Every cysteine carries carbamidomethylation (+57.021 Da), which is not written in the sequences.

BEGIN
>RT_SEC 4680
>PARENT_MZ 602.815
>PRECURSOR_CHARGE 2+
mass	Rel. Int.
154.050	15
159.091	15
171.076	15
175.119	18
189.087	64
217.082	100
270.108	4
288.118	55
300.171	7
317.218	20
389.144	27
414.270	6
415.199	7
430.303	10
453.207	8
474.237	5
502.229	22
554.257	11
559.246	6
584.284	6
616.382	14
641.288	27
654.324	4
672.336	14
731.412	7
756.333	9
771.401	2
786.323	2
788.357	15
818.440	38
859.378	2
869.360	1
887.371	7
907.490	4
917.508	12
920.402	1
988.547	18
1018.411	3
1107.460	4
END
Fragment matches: y3 at 317.22 | y4 at 430.30 | y5 at 616.38 | y6 at 731.41 | y7 at 818.44 | y8 at 917.51 | y9 at 988.55 | b2 at 217.08 | b3 at 288.12 | b3-H2O at 270.11 | a2 at 189.09 | int. WL at 300.17 | int. SDW at 389.14 | int. DWL at 415.20 | int. SDWL at 502.23 | imm(W) at 159.09
Putative peptide: SEAVSDWLVAK
Chance of being right: 99%
Formula: C54H85N13O18; Intensity explained: 70%; Backbone bonds with an ion: 7 of 10; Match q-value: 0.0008; Order not shown by the fragments: S1-E2, V9-K11

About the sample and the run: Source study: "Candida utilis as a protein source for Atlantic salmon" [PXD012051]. The biological material was derived from Salmo salar. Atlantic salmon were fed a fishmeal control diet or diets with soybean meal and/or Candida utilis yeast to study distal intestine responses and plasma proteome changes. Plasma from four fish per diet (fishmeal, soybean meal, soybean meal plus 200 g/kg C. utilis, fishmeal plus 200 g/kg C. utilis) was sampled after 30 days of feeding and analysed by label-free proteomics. enzyme=trypsin. The instrument in this experiment was Q Exactive.